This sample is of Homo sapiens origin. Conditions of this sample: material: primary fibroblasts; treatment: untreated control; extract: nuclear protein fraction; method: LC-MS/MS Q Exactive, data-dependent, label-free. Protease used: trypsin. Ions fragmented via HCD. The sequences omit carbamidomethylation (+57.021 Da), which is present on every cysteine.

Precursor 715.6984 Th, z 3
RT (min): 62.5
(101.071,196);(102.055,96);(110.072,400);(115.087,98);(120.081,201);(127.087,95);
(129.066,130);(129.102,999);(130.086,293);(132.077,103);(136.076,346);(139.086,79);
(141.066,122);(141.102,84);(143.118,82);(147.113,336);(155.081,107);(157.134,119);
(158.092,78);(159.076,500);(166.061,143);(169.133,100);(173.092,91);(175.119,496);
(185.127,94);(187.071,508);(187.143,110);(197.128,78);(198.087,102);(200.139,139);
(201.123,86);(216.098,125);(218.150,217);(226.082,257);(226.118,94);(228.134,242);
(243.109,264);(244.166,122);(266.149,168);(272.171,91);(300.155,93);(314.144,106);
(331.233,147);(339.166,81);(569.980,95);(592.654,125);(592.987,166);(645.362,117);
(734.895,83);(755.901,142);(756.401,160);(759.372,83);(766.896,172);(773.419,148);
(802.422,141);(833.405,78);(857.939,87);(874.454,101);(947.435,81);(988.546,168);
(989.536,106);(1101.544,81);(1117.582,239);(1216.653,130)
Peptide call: DALNQATSQVESKQNAELAK
Certainty: 0.99
Chemical formula: C88H149N27O35
Precursor error: +1.1 ppm
Neutral mass: 2144.073 Da
Residues the ladder does not order: D1-A2, N4-Q5, T7-Q9, S12-K13, N15-E17
Identified fragments: {"147.113": "y1", "218.150": "y2", "331.233": "y3", "645.362": "y6", "773.419": "y7", "988.546": "y9", "1117.582": "y10", "1216.653": "y11", "766.896": "y14++", "802.422": "y15++", "187.071": "b2", "300.155": "b3", "129.102": "y1-H2O", "130.086": "y1-NH3", "200.139": "y2-H2O", "201.123": "y2-NH3", "756.401": "y7-NH3", "857.939": "y16-NH3++", "159.076": "a2", "314.144": "internal NQA", "101.071": "imm. Q", "102.055": "imm. E"}